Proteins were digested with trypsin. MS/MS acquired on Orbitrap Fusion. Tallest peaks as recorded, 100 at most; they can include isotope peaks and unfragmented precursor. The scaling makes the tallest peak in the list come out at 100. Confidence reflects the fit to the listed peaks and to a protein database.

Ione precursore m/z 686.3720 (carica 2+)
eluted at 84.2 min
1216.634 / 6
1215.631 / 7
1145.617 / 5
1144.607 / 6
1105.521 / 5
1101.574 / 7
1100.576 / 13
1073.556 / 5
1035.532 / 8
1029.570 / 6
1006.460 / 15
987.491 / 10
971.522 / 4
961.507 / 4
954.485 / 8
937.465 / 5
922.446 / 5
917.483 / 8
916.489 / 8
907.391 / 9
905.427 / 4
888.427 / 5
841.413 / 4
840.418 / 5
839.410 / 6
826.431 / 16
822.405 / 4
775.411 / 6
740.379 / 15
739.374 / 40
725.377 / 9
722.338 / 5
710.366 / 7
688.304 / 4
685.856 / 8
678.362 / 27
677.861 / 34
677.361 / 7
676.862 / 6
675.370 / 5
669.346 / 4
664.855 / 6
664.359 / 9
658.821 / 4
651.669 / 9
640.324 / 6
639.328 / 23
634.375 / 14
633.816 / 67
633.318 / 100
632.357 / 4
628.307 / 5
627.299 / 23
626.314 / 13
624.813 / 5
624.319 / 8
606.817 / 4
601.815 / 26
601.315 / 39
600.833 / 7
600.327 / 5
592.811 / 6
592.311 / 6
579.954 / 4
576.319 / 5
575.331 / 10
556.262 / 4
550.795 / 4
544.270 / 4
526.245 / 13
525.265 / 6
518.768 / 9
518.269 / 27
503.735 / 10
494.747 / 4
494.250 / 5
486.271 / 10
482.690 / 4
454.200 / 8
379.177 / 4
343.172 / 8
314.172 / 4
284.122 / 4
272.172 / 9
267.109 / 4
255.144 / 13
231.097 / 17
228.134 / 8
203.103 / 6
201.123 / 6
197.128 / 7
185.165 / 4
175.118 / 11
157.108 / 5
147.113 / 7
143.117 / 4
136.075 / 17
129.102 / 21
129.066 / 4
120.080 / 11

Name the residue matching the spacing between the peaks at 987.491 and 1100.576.
Spacing 113.085 -> leucine or isoleucine (L/I), residue mass 113.084.

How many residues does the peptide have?
Peptide length = 12 residues.

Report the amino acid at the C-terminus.
Arginine, symbol R.

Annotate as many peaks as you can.
120.08 = imm. F, 157.11 = y1-H2O, 175.12 = y1, 255.14 = y2-NH3, 272.17 = y2, 284.12 = internal PAD, 343.17 = b3, 494.25 = b9^2+, 494.75 = b9^2+ M+1, 550.80 = b10^2+, 677.36 = parent-H2O^2+, 677.86 = parent-NH3^2+, 678.36 = parent-NH3^2+ M+1, 739.37 = b7, 740.38 = b7 M+1, 822.41 = b8-H2O, 916.49 = y8, 987.49 = b9, 1029.57 = y9, 1100.58 = b10, 1101.57 = b10 M+1, 1215.63 = y11, 1216.63 = y11 M+1

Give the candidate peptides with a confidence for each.
RGEIPADTFLPR
Confidence: very high
Apparently also in the isolation window: AGSDERYQVVQTVTGGYTK, charge 3, m/z 687.01; its peaks: 129.07 = b2, 147.11 = y1, 525.27 = y5, 626.31 = y6, 826.43 = y8, 907.39 = b8, 954.49 = y9, 1006.46 = b9, 1105.52 = b10